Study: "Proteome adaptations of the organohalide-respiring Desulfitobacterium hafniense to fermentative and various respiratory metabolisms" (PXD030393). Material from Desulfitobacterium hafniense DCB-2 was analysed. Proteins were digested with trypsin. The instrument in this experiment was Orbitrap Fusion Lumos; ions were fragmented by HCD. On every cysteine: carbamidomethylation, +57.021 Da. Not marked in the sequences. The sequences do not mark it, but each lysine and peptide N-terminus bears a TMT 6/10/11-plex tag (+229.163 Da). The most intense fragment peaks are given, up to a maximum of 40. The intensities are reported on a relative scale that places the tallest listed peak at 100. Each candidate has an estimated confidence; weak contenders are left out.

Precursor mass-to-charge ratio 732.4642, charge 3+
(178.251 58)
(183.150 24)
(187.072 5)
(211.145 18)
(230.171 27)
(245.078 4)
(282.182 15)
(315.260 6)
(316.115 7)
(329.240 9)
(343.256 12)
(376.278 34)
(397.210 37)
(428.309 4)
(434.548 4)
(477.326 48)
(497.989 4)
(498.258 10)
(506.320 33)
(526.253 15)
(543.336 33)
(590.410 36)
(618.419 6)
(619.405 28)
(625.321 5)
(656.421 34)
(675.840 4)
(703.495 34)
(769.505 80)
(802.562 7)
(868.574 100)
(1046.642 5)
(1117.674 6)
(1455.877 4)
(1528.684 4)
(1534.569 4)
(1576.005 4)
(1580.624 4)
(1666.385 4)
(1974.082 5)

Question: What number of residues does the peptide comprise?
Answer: The peptide has 16 residues.

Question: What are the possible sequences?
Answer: VVDILVPLADEVIITK
Chance of being right: 99%

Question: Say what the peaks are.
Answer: [(183.150, "internal PL-CO"), (187.072, "internal AD"), (211.145, "internal PL"), (230.171, "cleaved tag"), (245.078, "internal DE"), (282.182, "internal PLA"), (316.115, "internal ADE"), (329.240, "b1"), (376.278, "y1"), (397.210, "internal PLAD"), (428.309, "b2"), (477.326, "y2"), (526.253, "internal PLADE"), (543.336, "b3"), (590.410, "y3"), (625.321, "internal PLADEV"), (656.421, "b4"), (703.495, "y4"), (769.505, "b5"), (802.562, "y5"), (868.574, "b6"), (1046.642, "y7"), (1117.674, "y8")]

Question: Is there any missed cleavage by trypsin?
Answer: None were missed.